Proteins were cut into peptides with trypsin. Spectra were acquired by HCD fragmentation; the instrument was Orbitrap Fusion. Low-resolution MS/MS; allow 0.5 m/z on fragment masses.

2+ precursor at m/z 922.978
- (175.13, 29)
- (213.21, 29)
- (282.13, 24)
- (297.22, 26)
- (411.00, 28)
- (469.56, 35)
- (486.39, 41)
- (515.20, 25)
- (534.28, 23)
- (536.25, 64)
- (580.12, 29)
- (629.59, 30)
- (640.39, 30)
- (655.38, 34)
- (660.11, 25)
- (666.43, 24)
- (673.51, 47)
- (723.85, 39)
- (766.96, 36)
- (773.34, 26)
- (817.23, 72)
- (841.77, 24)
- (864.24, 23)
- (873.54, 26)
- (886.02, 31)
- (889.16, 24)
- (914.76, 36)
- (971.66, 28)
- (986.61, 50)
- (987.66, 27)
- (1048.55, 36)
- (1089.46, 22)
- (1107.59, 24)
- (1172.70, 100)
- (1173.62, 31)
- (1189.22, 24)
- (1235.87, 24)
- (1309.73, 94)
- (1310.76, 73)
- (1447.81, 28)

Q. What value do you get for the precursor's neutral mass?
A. Multiplying (m/z − 1.00728) by 2 gives a neutral mass of 1843.941 Da.

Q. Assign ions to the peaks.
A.
175.13	y1 +R
986.61	y8
1172.70	y9 +W
1309.73	y10 +H
723.85	y11++ +H
773.34	y12++ +V
817.23	y13++ +S
873.54	y14++ +L
213.21	b2 +VL
536.25	b5 +SVH
673.51	b6 +H
282.13	b3-H2O
655.38	y10++ or b6-H2O
987.66	y8 isotope
1173.62	y9 isotope
1310.76	y10 isotope

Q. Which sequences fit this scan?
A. {"VLSVHHWTDTLFSFR": "99%"}

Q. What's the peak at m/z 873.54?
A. The identity of the m/z 873.54 peak is y14++: the last 14 residues (LSVHHWTDTLFSFR), charge 2+.

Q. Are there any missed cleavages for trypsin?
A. Zero missed sites.

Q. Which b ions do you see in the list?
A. b2, b5 and b6.